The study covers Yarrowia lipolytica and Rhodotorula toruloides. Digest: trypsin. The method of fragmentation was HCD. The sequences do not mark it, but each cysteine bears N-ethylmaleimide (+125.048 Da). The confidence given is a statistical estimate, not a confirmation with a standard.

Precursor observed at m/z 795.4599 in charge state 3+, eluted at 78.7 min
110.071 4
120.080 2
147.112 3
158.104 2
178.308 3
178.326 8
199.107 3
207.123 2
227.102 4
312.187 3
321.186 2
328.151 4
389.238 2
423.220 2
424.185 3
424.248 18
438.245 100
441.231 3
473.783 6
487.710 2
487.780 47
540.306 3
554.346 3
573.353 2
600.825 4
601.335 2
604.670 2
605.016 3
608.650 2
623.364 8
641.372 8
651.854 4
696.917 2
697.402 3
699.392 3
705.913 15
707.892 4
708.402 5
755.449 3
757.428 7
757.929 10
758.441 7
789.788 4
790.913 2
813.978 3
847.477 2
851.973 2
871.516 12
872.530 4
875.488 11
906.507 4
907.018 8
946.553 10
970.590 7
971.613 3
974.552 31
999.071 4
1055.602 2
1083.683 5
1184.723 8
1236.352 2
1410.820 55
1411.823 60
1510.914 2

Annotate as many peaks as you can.
147.112 = y1 | 389.238 = y3 | 573.353 = y5 | 758.441 = y7 | 871.516 = y8 | 970.590 = y9 | 1083.683 = y10 | 1184.723 = y11 | 1410.820 = y13 | 705.913 = y13^2 | 755.449 = y14^2 | 554.346 = b5 | 641.372 = b6 | 321.186 = b6^2 | 875.488 = b8 | 438.245 = b8^2 | 974.552 = b9 | 487.780 = b9^2 | 600.825 = b11^2 | 707.892 = b13^2 | 757.428 = b14^2 | 813.978 = b15^2 | 906.507 = b17^2 | 696.917 = y13-18^2 | 697.402 = y13-17^2 | 907.018 = y17-18^2 | 623.364 = b6-18 | 312.187 = b6-18^2 | 946.553 = a9 | 789.788 = precursor-17^3 | 199.107 = int. PE-28 | 227.102 = int. PE | 328.151 = int. PET | 441.231 = int. PETL | 540.306 = int. PETLV | 110.071 = imm(H) | 757.929 = b14^2 13C | 1411.823 = y13 13C

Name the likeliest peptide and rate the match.
* RNIVASPHVPETLVLNALALEK	99%

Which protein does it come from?
Large ribosomal subunit protein mL59 domain-containing protein (FGENESH: predicted gene_1.215, A0A0K3C462, Rhodotorula toruloides), residues 103 to 124.

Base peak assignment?
m/z 438.245, ion b8^2, the first 8 residues (RNIVASPH), charge 2+.

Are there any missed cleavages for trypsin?
n = 1; after R1.